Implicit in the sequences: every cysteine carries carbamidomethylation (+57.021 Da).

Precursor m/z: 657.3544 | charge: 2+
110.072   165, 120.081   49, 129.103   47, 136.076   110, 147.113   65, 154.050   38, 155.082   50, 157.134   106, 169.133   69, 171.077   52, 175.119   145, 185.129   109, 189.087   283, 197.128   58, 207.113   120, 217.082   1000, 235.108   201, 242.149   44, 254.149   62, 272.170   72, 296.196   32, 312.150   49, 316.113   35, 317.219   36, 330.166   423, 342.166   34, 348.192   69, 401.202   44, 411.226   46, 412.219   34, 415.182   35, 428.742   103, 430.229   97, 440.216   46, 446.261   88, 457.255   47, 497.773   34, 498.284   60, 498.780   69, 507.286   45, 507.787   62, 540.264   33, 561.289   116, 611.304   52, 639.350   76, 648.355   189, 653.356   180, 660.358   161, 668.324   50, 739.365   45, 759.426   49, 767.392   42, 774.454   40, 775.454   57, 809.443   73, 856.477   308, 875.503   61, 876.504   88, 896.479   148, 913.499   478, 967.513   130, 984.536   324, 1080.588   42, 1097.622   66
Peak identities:
147.113 → y1 +K
317.219 → y3 +AV
446.261 → y4 +E
561.289 → y5 +D
660.358 → y6 +V
759.426 → y7 +V
856.477 → y8 +P
428.742 → y8^2
913.499 → y9 +G
457.255 → y9^2
984.536 → y10 +A
1097.622 → y11 +L
217.082 → b2 +SE
330.166 → b3 +L
401.202 → b4 +A
129.103 → y1-18
896.479 → y9-17
967.513 → y10-17
1080.588 → y11-17
440.216 → b5-18
189.087 → a2
155.082 → int. GP
157.134 → int. LA-28
169.133 → int. PV-28
185.129 → int. LA
197.128 → int. PV
242.149 → int. LAG
254.149 → int. GPV
296.196 → int. PVV
316.113 → int. DEA
411.226 → int. PVVD
415.182 → int. VDEA
540.264 → int. PVVDE
611.304 → int. PVVDEA
Proposed sequence: SELAGPVVDEAVK, probability 0.99
Mods: none
Elemental formula: C57H96N14O21
Theoretical neutral mass: 1312.6874 Da
Error: +5.2 ppm
Intensity explained: 66%
Backbone bonds with an ion: 10 of 12
Source protein: CoA-binding enzyme (FRAAL5058, Q0RFP3)
Protein positions: 85-97
Precursor neutral mass: 1312.694 Da
Residues the ladder does not order: S1-E2, A11-V12

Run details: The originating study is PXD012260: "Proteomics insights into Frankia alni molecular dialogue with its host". Organism(s): Frankia alni ACN14a. Proteins were cut into peptides with trypsin. The measurements were made on Q Exactive.